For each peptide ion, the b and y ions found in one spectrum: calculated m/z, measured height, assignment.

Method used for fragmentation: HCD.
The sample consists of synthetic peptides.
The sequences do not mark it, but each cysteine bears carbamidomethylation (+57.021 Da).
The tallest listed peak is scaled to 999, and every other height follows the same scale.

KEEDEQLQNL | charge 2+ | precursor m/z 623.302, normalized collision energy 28
132.102	190	y1
246.145	919	y2
258.145	30	b2
374.203	230	y3
380.161	200	b6²⁺
387.187	110	b3
436.703	220	b7²⁺
487.287	60	y4
500.733	170	b8²⁺
502.214	160	b4
557.754	190	b9²⁺
631.257	270	b5
759.316	999	b6
872.400	949	b7
1000.458	889	b8
1114.501	140	b9

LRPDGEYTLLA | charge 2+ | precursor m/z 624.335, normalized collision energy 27
203.139	390	y2
270.192	40	b2
316.223	30	y3
416.203	30	b7²⁺
466.727	430	b8²⁺
482.272	30	b4
523.269	300	b9²⁺
579.811	140	b10²⁺
668.336	70	b6
831.400	100	b7
932.447	390	b8
1045.531	999	b9

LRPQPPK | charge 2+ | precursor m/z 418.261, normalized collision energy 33
147.113	160	y1
244.166	220	y2
248.156	100	b4²⁺
270.192	130	b2
296.682	110	b5²⁺
341.218	410	y3
361.719	20	y6²⁺
367.245	40	b3
495.304	999	b4
566.330	60	y5
592.357	50	b5
722.431	30	y6

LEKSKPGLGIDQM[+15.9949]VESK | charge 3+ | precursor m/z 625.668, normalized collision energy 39
147.113	440	y1
234.145	999	y2
243.134	410	b2
363.187	330	y3
369.179	40	y6²⁺
371.229	50	b3
455.771	40	b9²⁺
458.261	160	b4
462.256	240	y4
512.313	30	b10²⁺
569.827	90	b11²⁺
586.356	100	b5
609.291	150	y5
633.856	90	b12²⁺
645.324	150	y12²⁺
709.371	80	y13²⁺
737.350	110	y6
740.430	150	b7
852.377	270	y7
910.536	90	b9
1022.482	160	y9
1192.588	50	y11
1289.641	160	y12

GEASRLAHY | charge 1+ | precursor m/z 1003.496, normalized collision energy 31
187.071	20	b2
258.108	40	b3
319.140	629	y2
345.140	50	b4
390.177	280	y3
501.242	460	b5
503.261	200	y4
614.326	120	b6
659.362	80	y5
685.363	200	b7
746.394	50	y6
817.432	779	y7
822.422	999	b8

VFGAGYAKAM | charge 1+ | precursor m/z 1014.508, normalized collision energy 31
221.095	130	y2
247.144	110	b2
304.166	360	b3
349.190	819	y3
375.203	80	b4
420.228	599	y4
432.224	250	b5
583.291	160	y5
595.287	509	b6
640.312	240	y6
666.325	400	b7
711.349	90	y7
768.371	400	y8
794.420	220	b8
865.457	999	b9
915.439	200	y9

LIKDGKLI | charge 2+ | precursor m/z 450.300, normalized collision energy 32
132.102	330	y1
227.175	150	b2
245.186	130	y2
328.211	90	b6²⁺
337.216	290	y6²⁺
355.270	20	b3
373.281	40	y3
384.753	80	b7²⁺
393.758	170	y7²⁺
430.302	90	y4
470.297	80	b4
527.319	40	b5
545.329	250	y5
655.414	280	b6
673.424	999	y6
768.498	120	b7
786.508	180	y7

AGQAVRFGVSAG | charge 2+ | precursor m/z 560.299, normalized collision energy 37
129.066	360	b2
147.076	509	y2
234.108	280	y3
257.124	649	b3
328.162	280	b4
394.214	50	b8²⁺
427.230	50	b5
487.264	130	b10²⁺
537.267	40	y6
583.331	260	b6
693.368	420	y7
730.399	60	b7
787.421	500	b8
792.436	609	y8
863.473	999	y9
886.489	460	b9
973.521	280	b10
991.532	70	y10
1048.553	80	y11

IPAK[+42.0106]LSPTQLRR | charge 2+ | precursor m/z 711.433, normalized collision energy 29
175.119	430	y1
211.144	40	b2
452.287	250	b4
565.371	130	b5
570.846	40	y9²⁺
606.365	230	y10²⁺
624.377	40	b11²⁺
654.891	999	y11²⁺
770.463	160	y6
857.495	170	y7
970.579	60	y8
1211.722	60	y10
1247.747	320	b11